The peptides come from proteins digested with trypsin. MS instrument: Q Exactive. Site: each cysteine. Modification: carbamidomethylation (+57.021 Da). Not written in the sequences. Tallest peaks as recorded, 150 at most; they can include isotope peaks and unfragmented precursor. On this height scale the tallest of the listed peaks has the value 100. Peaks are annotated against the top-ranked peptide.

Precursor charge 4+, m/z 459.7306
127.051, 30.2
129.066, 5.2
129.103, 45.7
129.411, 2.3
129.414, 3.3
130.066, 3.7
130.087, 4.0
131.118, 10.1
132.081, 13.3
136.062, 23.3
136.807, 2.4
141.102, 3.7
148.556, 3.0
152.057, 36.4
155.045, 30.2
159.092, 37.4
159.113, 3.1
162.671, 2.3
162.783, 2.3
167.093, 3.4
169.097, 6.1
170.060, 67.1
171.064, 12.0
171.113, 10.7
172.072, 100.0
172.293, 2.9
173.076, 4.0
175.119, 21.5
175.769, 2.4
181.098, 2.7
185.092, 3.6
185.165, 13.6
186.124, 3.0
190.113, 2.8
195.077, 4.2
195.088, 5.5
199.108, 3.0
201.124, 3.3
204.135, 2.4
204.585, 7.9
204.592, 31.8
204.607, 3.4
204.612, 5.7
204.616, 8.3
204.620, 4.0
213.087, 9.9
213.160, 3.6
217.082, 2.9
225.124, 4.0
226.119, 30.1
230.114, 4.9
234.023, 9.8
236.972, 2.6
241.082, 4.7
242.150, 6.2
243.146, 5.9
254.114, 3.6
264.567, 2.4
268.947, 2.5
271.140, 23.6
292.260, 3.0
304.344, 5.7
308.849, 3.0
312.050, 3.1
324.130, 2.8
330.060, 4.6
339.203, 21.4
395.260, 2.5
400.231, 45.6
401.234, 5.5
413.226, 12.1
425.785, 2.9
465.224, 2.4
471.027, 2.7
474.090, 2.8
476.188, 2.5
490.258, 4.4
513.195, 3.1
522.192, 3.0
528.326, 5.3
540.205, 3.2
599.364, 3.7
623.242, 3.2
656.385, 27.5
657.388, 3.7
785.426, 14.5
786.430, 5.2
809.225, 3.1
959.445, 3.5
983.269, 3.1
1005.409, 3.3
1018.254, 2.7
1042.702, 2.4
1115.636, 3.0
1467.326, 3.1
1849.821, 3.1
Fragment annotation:
175.12,y1+
400.23,y3+
528.33,y4+
599.36,y5+
656.39,y6+
785.43,y7+
490.26,y9++
172.07,b2+
271.14,b3+
155.05,b2-NH3+
254.11,b3-NH3+
243.15,a3+
324.13,int(GHE)
173.08,b2+ isotope
401.23,y3+ isotope
657.39,y6+ isotope
786.43,y7+ isotope
Putative peptide: GNVIQETDGHEGAKPQR
Estimated probability: 99%
Runners-up: -
Modifications: none | Formula: C75H122N26O28 | Calculated mass: 1834.8922 Da | Precursor error: +0.6 ppm | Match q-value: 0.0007 | Neutral mass: 1834.893 Da | Residues whose order the peaks leave open: G1-N2, I4-D8, G9-H10, P15-Q16